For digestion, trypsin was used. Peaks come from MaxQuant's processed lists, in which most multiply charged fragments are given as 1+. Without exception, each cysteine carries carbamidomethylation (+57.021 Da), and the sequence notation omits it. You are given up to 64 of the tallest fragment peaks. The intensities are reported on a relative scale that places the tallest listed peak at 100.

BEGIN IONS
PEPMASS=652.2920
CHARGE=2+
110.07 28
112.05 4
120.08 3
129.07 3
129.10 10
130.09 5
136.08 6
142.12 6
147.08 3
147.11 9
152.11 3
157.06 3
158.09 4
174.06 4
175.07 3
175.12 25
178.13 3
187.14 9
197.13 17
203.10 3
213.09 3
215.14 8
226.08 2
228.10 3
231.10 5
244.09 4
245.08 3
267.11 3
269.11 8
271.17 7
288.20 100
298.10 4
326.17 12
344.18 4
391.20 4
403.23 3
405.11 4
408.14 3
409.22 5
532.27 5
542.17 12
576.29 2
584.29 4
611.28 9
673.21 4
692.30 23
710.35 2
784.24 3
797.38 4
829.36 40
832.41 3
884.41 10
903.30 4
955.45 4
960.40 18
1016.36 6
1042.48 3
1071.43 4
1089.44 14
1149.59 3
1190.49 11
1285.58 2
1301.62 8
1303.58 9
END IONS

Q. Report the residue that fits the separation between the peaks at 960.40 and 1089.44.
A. The gap is 129.04, which matches glutamate (E), residue mass 129.04.

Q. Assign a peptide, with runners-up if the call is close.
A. LTEMHCEDIR
How sure: almost certain

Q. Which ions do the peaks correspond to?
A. immonium H at 110.07, y1-NH3 at 158.09, y1 at 175.12, a2 at 187.14, b2-H2O at 197.13, TE-CO internal at 203.10, TE-H2O internal at 213.09, b2 at 215.14, TE internal at 231.10, ED internal at 245.08, MH internal at 269.11, y2-NH3 at 271.17, y2 at 288.20, HC internal at 298.10, b3-H2O at 326.17, b3 at 344.18, y3 at 403.23, CED internal at 405.11, y4 at 532.27, HCED internal at 542.17, y5 at 692.30, y6 at 829.36, y7 at 960.40, y8-H2O at 1071.43, y8 at 1089.44, y9 at 1190.49, p at 1303.58

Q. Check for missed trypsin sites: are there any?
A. None were missed.

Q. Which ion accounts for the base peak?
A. m/z 288.20 is due to y2, that is, the last 2 residues (IR), charge 1+.

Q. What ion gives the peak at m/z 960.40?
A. The annotation at m/z 960.40 is y7, which stands for the last 7 residues (MHCEDIR), charge 1+.